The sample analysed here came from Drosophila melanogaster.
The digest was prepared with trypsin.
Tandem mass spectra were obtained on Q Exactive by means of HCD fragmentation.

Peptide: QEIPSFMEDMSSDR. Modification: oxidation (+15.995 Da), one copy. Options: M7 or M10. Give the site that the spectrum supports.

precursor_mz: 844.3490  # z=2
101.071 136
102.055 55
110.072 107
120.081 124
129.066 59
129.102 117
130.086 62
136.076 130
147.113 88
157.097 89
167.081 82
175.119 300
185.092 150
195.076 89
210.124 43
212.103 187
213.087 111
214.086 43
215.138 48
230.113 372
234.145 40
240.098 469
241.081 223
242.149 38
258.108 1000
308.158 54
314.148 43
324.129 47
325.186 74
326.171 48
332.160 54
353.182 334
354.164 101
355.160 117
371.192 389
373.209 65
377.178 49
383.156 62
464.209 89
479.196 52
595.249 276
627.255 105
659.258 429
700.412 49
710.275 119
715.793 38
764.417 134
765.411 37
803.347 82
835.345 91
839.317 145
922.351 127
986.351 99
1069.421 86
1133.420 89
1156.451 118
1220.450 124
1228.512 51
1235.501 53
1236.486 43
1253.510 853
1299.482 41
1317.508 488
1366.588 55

Modification site M7, peptide QEIPSFM[+15.9949]EDMSSDR. Fits M7, not M10: y5+ at 595.249, y6+ at 710.275 and y7+ at 839.317.

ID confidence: confident, 99%
Fragment assignments:
- b2+, 258.108
- y11-CH4SO+, 1253.510
- y11+, 1317.508
- b2-H2O+, 240.098
- y11++, 659.258
- b3+, 371.192
- a2+, 230.113
- b3-H2O+, 353.182
- y1+, 175.119
- y5+, 595.249
- b2-NH3+, 241.081
- int PS, 185.092
- y7+, 839.317
- a1+, 101.071
- y8-CH4SO+, 922.351
- y10+, 1220.450
- imm F, 120.081
- y6+, 710.275
- y10-CH4SO+, 1156.451
- y11-CH4SO++, 627.255
- b3-NH3+, 354.164
- y8+, 986.351
- parent-H2O++, 835.345
- y4+, 464.209
- y9+, 1133.420
- int PS-CO, 157.097
- y9-CH4SO+, 1069.421
- int PS-H2O, 167.081
- y12-CH4SO+, 1366.588
- imm E, 102.055
- int PSF, 332.160
- int PSFM[+15.9949], 479.196
- y3+, 377.178
- int PSF-H2O, 314.148
- y11-H2O+, 1299.482
- y12++, 715.793